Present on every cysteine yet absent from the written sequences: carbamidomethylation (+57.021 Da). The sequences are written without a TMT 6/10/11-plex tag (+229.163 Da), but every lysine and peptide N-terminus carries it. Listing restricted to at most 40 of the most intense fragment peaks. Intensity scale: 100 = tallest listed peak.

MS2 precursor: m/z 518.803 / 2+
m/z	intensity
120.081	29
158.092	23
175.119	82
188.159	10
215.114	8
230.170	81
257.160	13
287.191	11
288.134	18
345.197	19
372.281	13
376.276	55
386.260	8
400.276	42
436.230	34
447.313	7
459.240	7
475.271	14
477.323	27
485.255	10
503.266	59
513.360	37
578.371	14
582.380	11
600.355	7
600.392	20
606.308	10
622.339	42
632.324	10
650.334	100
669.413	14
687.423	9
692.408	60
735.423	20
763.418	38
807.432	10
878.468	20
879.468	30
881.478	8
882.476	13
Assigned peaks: 120.08 (immonium F), 158.09 (y1-NH3), 175.12 (y1), 230.17 (intact tag), 257.16 (y2-NH3), 345.20 (b1), 475.27 (a3), 485.26 (b3-H2O), 503.27 (b3), 622.34 (a4), 632.32 (b4-H2O), 650.33 (b4), 692.41 (y6), 735.42 (a5), 763.42 (b5)
Interpretation: DGTFLVR
Probability: 99%
Modifications: only the fixed ones; Matched intensity: 58%; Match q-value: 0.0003; Protein: Phosphatidylinositol 3-kinase regulatory subunit alpha (PIK3R1, A0A0B8S032); Precursor neutral mass: 1035.591 Da

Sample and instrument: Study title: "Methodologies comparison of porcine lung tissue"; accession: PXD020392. Sample organism: Sus scrofa domesticus. Conditions of this sample: material: lung tissue; tmt mix: control and hydrogen sulfide inhalation lung samples; fraction: fraction 4. Peptides were generated by digestion with trypsin. Spectra were acquired by HCD fragmentation; the instrument was Orbitrap Fusion Lumos.